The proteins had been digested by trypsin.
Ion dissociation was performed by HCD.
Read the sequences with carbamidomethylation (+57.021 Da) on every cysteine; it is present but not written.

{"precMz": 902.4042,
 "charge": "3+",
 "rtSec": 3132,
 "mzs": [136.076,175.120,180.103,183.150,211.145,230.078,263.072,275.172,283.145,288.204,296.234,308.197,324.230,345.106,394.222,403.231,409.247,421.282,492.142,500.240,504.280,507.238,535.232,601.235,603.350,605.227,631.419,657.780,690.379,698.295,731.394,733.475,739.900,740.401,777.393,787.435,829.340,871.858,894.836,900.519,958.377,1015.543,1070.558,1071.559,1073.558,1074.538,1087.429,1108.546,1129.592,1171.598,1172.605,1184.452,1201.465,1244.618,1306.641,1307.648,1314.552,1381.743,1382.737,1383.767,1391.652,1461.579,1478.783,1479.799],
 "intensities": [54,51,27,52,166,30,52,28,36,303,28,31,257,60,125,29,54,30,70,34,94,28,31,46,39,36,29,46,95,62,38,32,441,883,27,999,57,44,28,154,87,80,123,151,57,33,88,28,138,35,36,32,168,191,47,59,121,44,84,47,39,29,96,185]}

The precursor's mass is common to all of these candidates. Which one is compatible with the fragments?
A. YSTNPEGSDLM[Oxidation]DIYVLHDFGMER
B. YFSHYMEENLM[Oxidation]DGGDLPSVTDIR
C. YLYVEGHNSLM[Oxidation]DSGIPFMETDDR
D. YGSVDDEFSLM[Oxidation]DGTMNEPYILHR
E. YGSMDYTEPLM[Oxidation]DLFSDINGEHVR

B, peptide YFSHYMEENLM[Oxidation]DGGDLPSVTDIR. Per candidate, the matched b and y ions number 1 for A, 23 for B, 1 for C, 2 for D and 1 for E.

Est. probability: 0.99
Assigned peaks:
136.076	imm. Y
175.120	y1
183.150	int. LP-CO
211.145	int. LP
230.078	int. DGG
263.072	int. M[Oxidation]D
283.145	a2
288.204	y2
345.106	int. DGGD
394.222	y7 2+
403.231	y3
500.240	int. PSVTD
504.280	y4
507.238	a4
535.232	b4
601.235	b9 2+
603.350	y5
657.780	b10 2+
690.379	y6
698.295	b5
787.435	y7
829.340	b6
894.836	b15-NH3 2+
900.519	y8
958.377	b7
1015.543	y9
1087.429	b8
1129.592	y11
1184.452	b9-NH3
1201.465	b9
1244.618	y12
1314.552	b10
1391.652	y13
1461.579	b11